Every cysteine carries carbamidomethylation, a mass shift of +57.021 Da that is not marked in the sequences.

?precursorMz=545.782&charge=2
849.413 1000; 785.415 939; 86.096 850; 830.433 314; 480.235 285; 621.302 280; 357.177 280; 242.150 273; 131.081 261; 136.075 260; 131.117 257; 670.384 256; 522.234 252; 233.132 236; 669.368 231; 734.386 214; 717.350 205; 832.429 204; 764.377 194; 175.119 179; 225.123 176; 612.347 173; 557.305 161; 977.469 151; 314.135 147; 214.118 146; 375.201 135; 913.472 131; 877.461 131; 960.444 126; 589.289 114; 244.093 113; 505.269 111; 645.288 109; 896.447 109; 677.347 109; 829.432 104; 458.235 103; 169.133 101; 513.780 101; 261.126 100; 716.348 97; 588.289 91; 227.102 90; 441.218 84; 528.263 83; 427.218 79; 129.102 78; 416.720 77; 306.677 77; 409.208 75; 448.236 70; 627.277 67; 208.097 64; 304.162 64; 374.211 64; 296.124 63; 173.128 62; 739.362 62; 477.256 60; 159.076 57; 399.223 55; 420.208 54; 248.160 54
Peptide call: IQDLVM(ox)AER (confidence 99%)
Mods: oxidation on M6
Chemical formula: C45H79N13O16S
Monoisotopic mass: 1089.5488 Da
Matched intensity: 53%
Cleavages seen: 8 of 8
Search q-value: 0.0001
Order not shown by the fragments: none
Fragment ions:
849.413 1000 (y7); 785.415 939 (y7-CH4SO); 86.096 850 (imm L/I); 830.433 314 (?); 480.235 285 (y8-H2O^2); 621.302 280 (y5); 357.177 280 (b3); 242.150 273 (b2); 131.081 261 (?); 136.075 260 (?); 131.117 257 (?); 670.384 256 (y6-CH4SO); 522.234 252 (y4); 233.132 236 (?); 669.368 231 (?); 734.386 214 (y6); 717.350 205 (?); 832.429 204 (?); 764.377 194 (?); 175.119 179 (y1); 225.123 176 (b2-NH3); 612.347 173 (?); 557.305 161 (y5-CH4SO); 977.469 151 (y8); 314.135 147 (?); 214.118 146 (?); 375.201 135 (y3); 913.472 131 (y8-CH4SO); 877.461 131 (?); 960.444 126 (y8-NH3); 589.289 114 (?); 244.093 113 (?); 505.269 111 (?); 645.288 109 (?); 896.447 109 (?); 677.347 109 (?); 829.432 104 (?); 458.235 103 (y4-CH4SO); 169.133 101 (?); 513.780 101 (parent-CH4SO^2); 261.126 100 (?); 716.348 97 (?); 588.289 91 (?); 227.102 90 (?); 441.218 84 (?); 528.263 83 (?); 427.218 79 (?); 129.102 78 (?); 416.720 77 (?); 306.677 77 (?); 409.208 75 (?); 448.236 70 (?); 627.277 67 (?); 208.097 64 (?); 304.162 64 (y2); 374.211 64 (?); 296.124 63 (?); 173.128 62 (?); 739.362 62 (?); 477.256 60 (?); 159.076 57 (?); 399.223 55 (?); 420.208 54 (?); 248.160 54 (?)

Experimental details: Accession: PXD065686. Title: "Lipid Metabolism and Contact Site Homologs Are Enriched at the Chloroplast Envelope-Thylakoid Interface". Species of origin: Lathyrus oleraceus. Recorded for this sample: material: chloroplast membrane fraction; extract: sucrose gradient membrane fraction, in-gel tryptic digest. The peptides result from digestion with trypsin. These spectra were measured on Orbitrap Eclipse.